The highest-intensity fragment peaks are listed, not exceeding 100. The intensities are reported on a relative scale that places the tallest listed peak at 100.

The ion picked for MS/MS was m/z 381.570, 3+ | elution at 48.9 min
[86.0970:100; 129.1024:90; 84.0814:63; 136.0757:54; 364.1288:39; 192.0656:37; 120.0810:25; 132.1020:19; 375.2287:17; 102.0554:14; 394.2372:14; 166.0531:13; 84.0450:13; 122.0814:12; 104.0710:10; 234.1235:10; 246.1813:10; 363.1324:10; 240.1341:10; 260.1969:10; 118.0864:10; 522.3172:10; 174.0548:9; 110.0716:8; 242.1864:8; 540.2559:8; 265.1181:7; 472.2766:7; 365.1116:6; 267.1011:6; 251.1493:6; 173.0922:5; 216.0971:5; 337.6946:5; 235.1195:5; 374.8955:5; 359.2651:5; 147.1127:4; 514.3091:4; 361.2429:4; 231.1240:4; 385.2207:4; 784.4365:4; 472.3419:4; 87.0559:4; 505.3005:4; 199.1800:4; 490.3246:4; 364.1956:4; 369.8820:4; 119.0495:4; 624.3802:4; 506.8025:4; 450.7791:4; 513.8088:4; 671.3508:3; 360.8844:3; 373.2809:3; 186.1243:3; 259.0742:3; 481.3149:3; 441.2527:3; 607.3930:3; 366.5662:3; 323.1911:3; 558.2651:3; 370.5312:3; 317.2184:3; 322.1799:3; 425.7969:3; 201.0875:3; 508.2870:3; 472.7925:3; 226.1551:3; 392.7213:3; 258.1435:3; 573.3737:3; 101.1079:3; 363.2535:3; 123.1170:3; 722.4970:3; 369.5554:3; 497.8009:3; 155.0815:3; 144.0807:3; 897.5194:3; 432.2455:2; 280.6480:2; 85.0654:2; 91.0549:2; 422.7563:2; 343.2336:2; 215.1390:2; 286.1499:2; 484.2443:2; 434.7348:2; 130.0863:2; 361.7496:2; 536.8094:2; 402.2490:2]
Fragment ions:
m/z 84.0450: imm(E-H2O)
m/z 84.0814: imm(K-NH3)
m/z 86.0970: imm(L/I)
m/z 101.1079: imm(K)
m/z 102.0554: imm(E)
m/z 110.0716: imm(H)
m/z 118.0864: y1
m/z 136.0757: imm(Y)
m/z 246.1813: y2
m/z 265.1181: a2
m/z 359.2651: y3
m/z 361.7496: y6^2
m/z 392.7213: b6^2
m/z 425.7969: y7^2
m/z 481.3149: y8-H2O^2
m/z 508.2870: internal EKHL
m/z 540.2559: b4-H2O
m/z 558.2651: b4
m/z 671.3508: b5
m/z 722.4970: y6
m/z 784.4365: b6
m/z 897.5194: b7
Peptide: YEKHLIIKV, almost certain
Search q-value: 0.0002
From protein: Anoctamin-8 (ANO8, Q9HCE9)
Position in protein: 433-441
Organism: Homo sapiens
Observed mass: 1141.688 Da

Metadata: The biological material was derived from Homo sapiens. Recorded for this sample: strain: HMy2.C1R transfected with HLA-B*40:02; material: B lymphoblastoid cells; extract: HLA class I-bound peptides (W6/32 immunoaffinity, acid elution). Enzyme field: none; sample not digested. Recorded with HCD fragmentation (instrument: Q Exactive).